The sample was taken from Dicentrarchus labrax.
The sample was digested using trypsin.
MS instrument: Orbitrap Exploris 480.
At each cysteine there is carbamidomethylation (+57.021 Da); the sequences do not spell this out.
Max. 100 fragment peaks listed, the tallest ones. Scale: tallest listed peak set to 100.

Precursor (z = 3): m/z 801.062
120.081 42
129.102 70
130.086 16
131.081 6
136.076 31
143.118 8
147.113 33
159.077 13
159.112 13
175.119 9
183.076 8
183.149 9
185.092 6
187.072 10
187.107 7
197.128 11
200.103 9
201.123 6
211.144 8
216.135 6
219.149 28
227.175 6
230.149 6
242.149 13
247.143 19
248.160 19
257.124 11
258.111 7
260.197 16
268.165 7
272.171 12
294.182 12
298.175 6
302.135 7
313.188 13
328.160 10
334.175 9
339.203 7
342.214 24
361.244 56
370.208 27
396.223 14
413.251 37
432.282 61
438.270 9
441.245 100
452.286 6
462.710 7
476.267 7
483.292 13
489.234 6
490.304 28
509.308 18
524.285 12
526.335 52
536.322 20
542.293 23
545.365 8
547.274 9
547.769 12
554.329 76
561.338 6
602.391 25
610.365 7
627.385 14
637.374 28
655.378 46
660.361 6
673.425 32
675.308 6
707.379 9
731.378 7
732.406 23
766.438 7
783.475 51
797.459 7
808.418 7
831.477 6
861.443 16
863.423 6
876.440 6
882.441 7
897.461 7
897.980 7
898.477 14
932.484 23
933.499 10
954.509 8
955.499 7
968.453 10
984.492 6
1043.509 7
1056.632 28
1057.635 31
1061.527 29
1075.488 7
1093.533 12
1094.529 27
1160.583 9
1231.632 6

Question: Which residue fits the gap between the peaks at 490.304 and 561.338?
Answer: Gap of 71.034 observed, consistent with residue mass 71.037 for alanine (A).

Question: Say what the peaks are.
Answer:
147.113  y1
294.182  y2
197.128  y3(2+)
490.304  y4
561.338  y5
732.406  y7
861.443  y8
932.484  y9
1061.527  y10
1160.583  y11
1231.632  y12
247.143  b2
334.175  b3
707.379  b6
808.418  b7
129.102  y1-H2O
130.086  y1-NH3
1043.509  y10-H2O
219.149  a2
258.111  int. AEG
268.165  int. APV
298.175  int. SPL
120.081  Imm-F
136.076  Imm-Y

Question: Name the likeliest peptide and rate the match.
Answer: FVSPLYTTNM(+15.99)AVEAEGNAPVFK, firm

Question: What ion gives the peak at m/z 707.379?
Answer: The peak at m/z 707.379 is b6: the first 6 residues (FVSPLY), charge 1+.

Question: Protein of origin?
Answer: Vitellogenin domain-containing protein (apobb.1, A0A8C4GX89), residues 3328 to 3349.